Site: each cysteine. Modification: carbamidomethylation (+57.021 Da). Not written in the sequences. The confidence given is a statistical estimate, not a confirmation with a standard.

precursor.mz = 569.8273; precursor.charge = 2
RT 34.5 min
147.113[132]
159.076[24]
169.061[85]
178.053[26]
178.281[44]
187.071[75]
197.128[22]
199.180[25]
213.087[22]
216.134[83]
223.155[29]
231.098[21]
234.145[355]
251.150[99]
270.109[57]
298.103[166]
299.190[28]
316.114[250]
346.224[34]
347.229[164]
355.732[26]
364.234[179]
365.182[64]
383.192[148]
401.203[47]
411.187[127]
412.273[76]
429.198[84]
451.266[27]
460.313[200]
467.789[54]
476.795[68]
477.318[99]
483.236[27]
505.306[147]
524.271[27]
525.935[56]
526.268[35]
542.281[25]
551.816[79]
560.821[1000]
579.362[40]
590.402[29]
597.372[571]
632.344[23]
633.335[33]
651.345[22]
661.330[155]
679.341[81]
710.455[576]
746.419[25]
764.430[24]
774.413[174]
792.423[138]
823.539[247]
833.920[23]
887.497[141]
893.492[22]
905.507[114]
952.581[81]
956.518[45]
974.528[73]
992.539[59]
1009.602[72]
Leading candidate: EGEIIHLISK
Posterior probability: 0.99
PTMs: none
Bond coverage: 9 of 9
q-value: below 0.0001
Precursor neutral mass: 1137.640 Da
Residues the ladder does not order: none
Interpreted peaks: y1 at 147.11, a2 at 159.08, b2-H2O at 169.06, b2 at 187.07, y2-H2O at 216.13, internal-IH-CO at 223.16, y2 at 234.15, internal-IH at 251.15, b3-H2O at 298.10, y5++ at 299.19, b3 at 316.11, y3 at 347.23, y6++ at 355.73, internal-IIH at 364.23, a4 at 401.20, b4-H2O at 411.19, y7++ at 412.27, b4 at 429.20, internal-HLIS at 451.27, y4 at 460.31, y8-H2O++ at 467.79, y8++ at 476.80, internal-IIHL at 477.32, y9++ at 505.31, b5-H2O at 524.27, b5 at 542.28, p-H2O++ at 560.82, y5-H2O at 579.36, y5 at 597.37, a6 at 651.35, b6-H2O at 661.33, b6 at 679.34, y6 at 710.46, a7 at 764.43, b7-H2O at 774.41, b7 at 792.42, y7 at 823.54, b8-H2O at 887.50, b8 at 905.51, y8 at 952.58, b9-H2O at 974.53, b9 at 992.54, y9 at 1009.60

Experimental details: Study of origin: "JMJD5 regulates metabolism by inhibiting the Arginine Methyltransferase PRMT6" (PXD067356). Species in the dataset: Homo sapiens and Mus musculus. The study asks how the dioxygenase JMJD5 acts on its targets and identifies arginine hydroxylation of ISY1, which then inhibits PRMT6. These runs analyse ISY1 in the presence of wild-type or catalytically dead JMJD5, in triplicate, presumably to detect the JMJD5-dependent hydroxylation. Conditions of this sample: genotype: JMJD5 wild type. The protein sample was treated with trypsin for digestion. Which instrument and fragmentation? Orbitrap Fusion Lumos and HCD.